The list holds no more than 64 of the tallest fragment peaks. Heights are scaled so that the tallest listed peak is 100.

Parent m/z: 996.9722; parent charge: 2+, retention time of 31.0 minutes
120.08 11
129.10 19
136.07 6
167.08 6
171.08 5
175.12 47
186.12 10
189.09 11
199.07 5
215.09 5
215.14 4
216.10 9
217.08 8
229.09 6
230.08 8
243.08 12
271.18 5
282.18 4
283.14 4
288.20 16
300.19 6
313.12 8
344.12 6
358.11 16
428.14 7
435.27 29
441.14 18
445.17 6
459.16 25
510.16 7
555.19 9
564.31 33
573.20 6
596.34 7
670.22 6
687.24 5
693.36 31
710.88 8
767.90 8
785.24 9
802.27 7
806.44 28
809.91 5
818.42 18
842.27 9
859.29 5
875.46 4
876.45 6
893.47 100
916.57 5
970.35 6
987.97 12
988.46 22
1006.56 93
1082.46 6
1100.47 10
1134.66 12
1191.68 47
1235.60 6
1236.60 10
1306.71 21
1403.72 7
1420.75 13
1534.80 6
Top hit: [Gln->pyro-Glu]-QMDTNNDGKLSLEEFIR (0.99)
Formula: C84H133N23O31S; Mass error: +2.0 ppm; Backbone bonds with an ion: 15 of 16; Neutral mass: 1991.930 Da
Peak labels:
120.08 11 imm F
129.10 19 ?
136.07 6 ?
167.08 6 ?
171.08 5 ?
175.12 47 y1
186.12 10 GK internal
189.09 11 DT-CO internal
199.07 5 DT-H2O internal
215.09 5 a2
215.14 4 ?
216.10 9 TN internal
217.08 8 DT internal
229.09 6 NN internal
230.08 8 ND internal
243.08 12 b2
271.18 5 y2-NH3
282.18 4 ?
283.14 4 ?
288.20 16 y2
300.19 6 ?
313.12 8 ?
344.12 6 NND internal
358.11 16 b3
428.14 7 ?
435.27 29 y3
441.14 18 b4-H2O
445.17 6 DTNN internal
459.16 25 b4
510.16 7 ?
555.19 9 b5-H2O
564.31 33 y4
573.20 6 b5
596.34 7 y10²⁺
670.22 6 b6-NH3
687.24 5 b6
693.36 31 y5
710.88 8 y12²⁺
767.90 8 y13²⁺
785.24 9 b7-NH3
802.27 7 b7
806.44 28 y6
809.91 5 y14-NH3²⁺
818.42 18 y14²⁺
842.27 9 b8-NH3
859.29 5 b8
875.46 4 y7-H2O
876.45 6 y7-NH3
893.47 100 y7
916.57 5 ?
970.35 6 b9-NH3
987.97 12 parent-H2O²⁺
988.46 22 parent-NH3²⁺
1006.56 93 y8
1082.46 6 b10-H2O
1100.47 10 b10
1134.66 12 y9
1191.68 47 y10
1235.60 6 ?
1236.60 10 ?
1306.71 21 y11
1403.72 7 y12-NH3
1420.75 13 y12
1534.80 6 y13

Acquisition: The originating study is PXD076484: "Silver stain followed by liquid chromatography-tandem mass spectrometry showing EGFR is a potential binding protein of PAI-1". The sample under study is from Homo sapiens. The study sought proteins binding plasminogen activator inhibitor-1 (PAI-1, SERPINE1) in human pancreatic ductal adenocarcinoma cells. Flag-tagged PAI-1 was immunoprecipitated from Panc-1 cells, separated by gel with silver staining, and analysed by LC-MS/MS; EGFR emerged as a candidate binding partner. Experimental condition: strain: Panc-1; material: pancreatic ductal adenocarcinoma cells; treatment: pull-down with bait Flag-PAI-1; extract: anti-Flag immunoprecipitate. Digestion enzyme: trypsin. The measurements used Q Exactive Plus as the mass spectrometer and HCD for fragmentation.